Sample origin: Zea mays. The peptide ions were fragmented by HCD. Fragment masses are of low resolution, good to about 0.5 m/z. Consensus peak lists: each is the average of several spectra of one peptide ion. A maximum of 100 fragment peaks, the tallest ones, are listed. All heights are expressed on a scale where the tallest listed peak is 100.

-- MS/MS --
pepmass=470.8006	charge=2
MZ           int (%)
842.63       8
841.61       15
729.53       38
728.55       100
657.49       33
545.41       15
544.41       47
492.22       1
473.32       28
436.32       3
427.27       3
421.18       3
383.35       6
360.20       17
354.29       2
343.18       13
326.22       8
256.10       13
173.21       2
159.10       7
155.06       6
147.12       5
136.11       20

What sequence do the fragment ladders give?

Neutral precursor mass: 939.587 Da, from m/z 470.8006 at charge 2+.

Starting from water plus a proton (19.018), the y series reads from the C-terminus:
y? 360.20: +341.18 = an unread stretch
y? 473.32: +113.12 = L/I
y? 544.41: +71.09 = A
y? 657.49: +113.08 = L/I
y? 728.55: +71.06 = A
y? 841.61: +113.06 = L/I
Delta (MH+ - last y): 98.98 = V

Partial sequence: VLALAL[341.18 Da]. Leu and Ile weigh the same, so both are written L.

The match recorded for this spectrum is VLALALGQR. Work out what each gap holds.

- GQR: calculated 341.181, observed 341.18
The peptide's calculated mass is 939.587 Da.

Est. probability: 0.99
Peak identities:
360.20	y(3)
473.32	y(4)
544.41	y(5)
657.49	y(6)
728.55	y(7)
841.61	y(8)
343.18	y(3)-NH3
545.41	y(5) 13C
729.53	y(7) 13C
842.63	y(8) 13C